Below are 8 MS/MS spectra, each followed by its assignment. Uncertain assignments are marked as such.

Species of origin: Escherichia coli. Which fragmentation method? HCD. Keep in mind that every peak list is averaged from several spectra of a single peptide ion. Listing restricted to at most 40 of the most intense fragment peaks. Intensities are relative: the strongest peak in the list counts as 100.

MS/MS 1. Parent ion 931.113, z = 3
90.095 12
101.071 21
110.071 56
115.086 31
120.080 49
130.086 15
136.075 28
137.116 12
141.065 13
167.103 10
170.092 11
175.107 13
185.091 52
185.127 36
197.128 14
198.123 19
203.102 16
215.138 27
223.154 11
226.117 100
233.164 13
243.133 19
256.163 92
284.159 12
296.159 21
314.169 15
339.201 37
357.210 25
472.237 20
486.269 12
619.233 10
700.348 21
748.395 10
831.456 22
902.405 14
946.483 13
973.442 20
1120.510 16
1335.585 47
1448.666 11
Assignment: TTVPQ[+0.9840]IFIDAQHIGGC[+57.0215]DDLYALDAR[+0.9840] (prob. 30%) / TTVPQIFIDAQ[+0.9840]HIGGC[+57.0215]DDLYALDAR[+0.9840] (prob. 30%)
The peaks do not settle the modification site.
Fragment assignments for the leading candidate:
mz,ion
110.071,imm H
185.091,b2-H2O
120.080,imm F
136.075,imm Y
101.071,imm Q
203.102,b2
175.107,a2
284.159,b3-H2O

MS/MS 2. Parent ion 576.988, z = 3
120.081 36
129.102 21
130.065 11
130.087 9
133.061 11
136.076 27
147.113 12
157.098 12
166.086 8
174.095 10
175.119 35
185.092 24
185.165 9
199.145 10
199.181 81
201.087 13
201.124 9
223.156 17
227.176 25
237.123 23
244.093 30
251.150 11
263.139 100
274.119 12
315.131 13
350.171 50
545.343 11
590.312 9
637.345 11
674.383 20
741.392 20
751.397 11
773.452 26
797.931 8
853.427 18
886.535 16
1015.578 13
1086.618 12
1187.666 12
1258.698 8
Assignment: LIDQATAEIVETAK[+71.0371]R (prob. 60%)
Fragment assignments:
mz,ion
199.181,a2
175.119,y1
227.176,b2
223.156,y3++

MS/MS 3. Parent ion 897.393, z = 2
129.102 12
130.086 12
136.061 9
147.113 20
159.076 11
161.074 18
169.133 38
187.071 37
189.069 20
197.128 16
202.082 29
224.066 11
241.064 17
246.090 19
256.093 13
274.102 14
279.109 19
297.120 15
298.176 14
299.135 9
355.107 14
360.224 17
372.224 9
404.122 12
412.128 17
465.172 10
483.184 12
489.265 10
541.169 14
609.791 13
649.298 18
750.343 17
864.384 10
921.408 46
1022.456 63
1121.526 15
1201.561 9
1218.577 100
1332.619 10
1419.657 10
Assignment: GMGESNPVTGNTC[+57.0215]D[+14.0157]NVK (prob. 99%)
Elemental formula: C70H116N22O29S2
Fragment assignments:
mz,ion
1218.577,y11
1022.456,y9
921.408,y8
169.133,internal-PV-CO
187.071,internal-GE
202.082,internal-SN
189.069,b2
147.113,y1
246.090,b3
161.074,a2
649.298,y5
750.343,y6
360.224,y3
197.128,internal-PV
1121.526,y10
274.102,internal-GES
298.176,internal-PVT
609.791,y11++
256.093,internal-GES-H2O
130.086,y1-NH3
404.122,internal-C[+57.0215]D[+14.0157]N
129.102,y1-H2O
159.076,internal-TG
864.384,y7
489.265,y4
1332.619,y12
1419.657,y13
299.135,internal-SNP

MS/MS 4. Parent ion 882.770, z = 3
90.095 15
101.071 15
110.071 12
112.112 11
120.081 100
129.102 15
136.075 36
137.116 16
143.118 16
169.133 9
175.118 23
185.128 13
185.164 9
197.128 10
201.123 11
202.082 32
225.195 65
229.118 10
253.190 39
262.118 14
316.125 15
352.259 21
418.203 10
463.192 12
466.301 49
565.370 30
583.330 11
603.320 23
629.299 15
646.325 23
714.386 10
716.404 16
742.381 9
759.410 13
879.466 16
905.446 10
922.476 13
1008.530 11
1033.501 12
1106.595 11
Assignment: NSNFFGLVD[+43.9898]GLNFAVQYLGKNER (prob. 90%)
Elemental formula: C119H176N32O37
Fragment assignments:
mz,ion
120.081,imm F
136.075,imm Y
202.082,b2
603.320,y5
175.118,y1
716.404,y6
316.125,b3
101.071,imm Q
463.192,b4
1106.595,y9
418.203,y3

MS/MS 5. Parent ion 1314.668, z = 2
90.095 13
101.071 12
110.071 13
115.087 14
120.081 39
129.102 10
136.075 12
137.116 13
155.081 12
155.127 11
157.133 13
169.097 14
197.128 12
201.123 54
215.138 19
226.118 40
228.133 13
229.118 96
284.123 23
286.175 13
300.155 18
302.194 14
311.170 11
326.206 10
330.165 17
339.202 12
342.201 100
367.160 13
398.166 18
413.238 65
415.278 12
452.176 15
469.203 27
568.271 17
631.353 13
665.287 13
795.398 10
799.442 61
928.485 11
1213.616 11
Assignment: DLLAITPGENAVN[+0.9840]IADVEPASELFK[+0.9840] (prob. 35%) / DLLAITPGEN[+0.9840]AVNIADVEPASELFK[+0.9840] (prob. 25%)
The peaks do not settle the modification site.
Fragment assignments for the leading candidate:
mz,ion
342.201,b3
229.118,b2
413.238,b4
201.123,a2
120.081,imm F
469.203,internal-PGENA
284.123,internal-PGE
300.155,internal-N[+0.9840]IA
398.166,internal-PGEN
330.165,internal-SEL
568.271,internal-PGENAV
286.175,internal-AIT

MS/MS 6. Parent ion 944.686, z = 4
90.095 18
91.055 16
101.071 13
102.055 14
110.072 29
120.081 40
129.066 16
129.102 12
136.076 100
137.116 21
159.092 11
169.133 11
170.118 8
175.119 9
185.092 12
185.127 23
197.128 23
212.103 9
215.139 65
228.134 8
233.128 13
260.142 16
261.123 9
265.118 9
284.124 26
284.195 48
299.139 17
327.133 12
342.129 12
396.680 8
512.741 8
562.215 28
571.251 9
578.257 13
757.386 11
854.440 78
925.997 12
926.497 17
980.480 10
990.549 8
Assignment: EIPDEVHVDPYL[+15.9949]C[+57.0215]TYYYEINNQK[+15.9949]PPFNDVR[+15.9949] (prob. 60%) / YSMPVPMMNIINGGEHADNNVDIQEFM[+15.9949]IQPVGAK (prob. 5%)
The fragments do not clearly separate these candidates.
Fragment assignments for the leading candidate:
mz,ion
136.076,imm Y
215.139,a2
120.081,imm F
110.072,imm H
102.055,a1
101.071,imm Q
578.257,internal-PDEVH
342.129,internal-PDE
571.251,internal-PPFND

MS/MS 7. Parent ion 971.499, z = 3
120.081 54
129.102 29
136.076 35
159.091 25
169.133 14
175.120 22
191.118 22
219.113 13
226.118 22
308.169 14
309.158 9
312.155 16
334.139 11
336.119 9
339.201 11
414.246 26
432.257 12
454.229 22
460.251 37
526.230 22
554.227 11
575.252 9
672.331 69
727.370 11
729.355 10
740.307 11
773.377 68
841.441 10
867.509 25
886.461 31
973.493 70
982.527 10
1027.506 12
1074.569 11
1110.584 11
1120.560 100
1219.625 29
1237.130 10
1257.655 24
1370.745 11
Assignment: AFDGYWGTKPKIDTLVFSITPDAS[+27.9949]VR (prob. 90%)
Elemental formula: C135H202N32O40
Fragment assignments:
mz,ion
1120.560,y10
973.493,y9
672.331,y6
773.377,y7
120.081,imm F
460.251,y4
136.076,imm Y
886.461,y8
1219.625,y11
159.091,imm W
526.230,a5
175.120,y1
191.118,a2
219.113,b2
740.307,b6
554.227,b5
334.139,b3
336.119,internal-DGY

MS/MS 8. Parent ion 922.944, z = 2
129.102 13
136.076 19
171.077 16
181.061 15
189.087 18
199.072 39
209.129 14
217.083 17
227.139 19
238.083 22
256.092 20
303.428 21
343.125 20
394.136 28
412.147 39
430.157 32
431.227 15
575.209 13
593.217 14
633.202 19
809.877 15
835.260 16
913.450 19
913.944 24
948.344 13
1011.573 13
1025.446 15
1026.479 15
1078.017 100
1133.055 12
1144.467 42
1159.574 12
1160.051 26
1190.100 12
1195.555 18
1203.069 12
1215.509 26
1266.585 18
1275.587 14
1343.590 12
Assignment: [+43.0058]-LAFGFAGIYDKDEAER (prob. 60%)
Fragment assignments:
mz,ion
913.944,prec-H2O++
136.076,imm Y
1195.555,y10
1266.585,y11
1025.446,y8
129.102,a1